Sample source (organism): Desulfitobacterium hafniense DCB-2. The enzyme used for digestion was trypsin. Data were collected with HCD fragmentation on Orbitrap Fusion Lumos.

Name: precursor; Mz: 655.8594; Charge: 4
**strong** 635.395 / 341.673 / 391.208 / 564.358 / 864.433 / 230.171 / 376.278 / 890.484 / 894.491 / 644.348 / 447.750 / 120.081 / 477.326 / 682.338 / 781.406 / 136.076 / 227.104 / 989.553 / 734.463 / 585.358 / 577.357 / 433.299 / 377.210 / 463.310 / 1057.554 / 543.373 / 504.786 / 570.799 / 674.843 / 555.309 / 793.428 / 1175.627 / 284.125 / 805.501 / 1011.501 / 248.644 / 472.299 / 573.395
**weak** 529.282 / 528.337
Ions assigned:
376.278: y1
477.326: y2
564.358: y3
635.395: y4
734.463: y5
805.501: y6
682.338: b4
341.673: b4^2
781.406: b5
391.208: b5^2
894.491: b6
447.750: b6^2
1057.554: b7
529.282: b7^2
674.843: b9^2
570.799: b8-18^2
227.104: internal-PE
284.125: internal-GPE
136.076: immonium Y
230.171: intact tag
Rank 1: [TMT6plex]-EAHDVIYTW[Trp->Kynurenin]AGPEIAVASTK[TMT6plex]
Estimated probability: 0.85
Could also be: another sequence or form [0.15]
Chemical formula: C113[13C]8H188N26[15N]2O36
Calculated monoisotopic mass: 2619.3950 Da
Explained intensity: 61%
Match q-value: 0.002
Protein match: Glutamine--fructose-6-phosphate aminotransferase [isomerizing] (glmS, B8FX13)
Residues: 382-401
Neutral mass: 2619.408 Da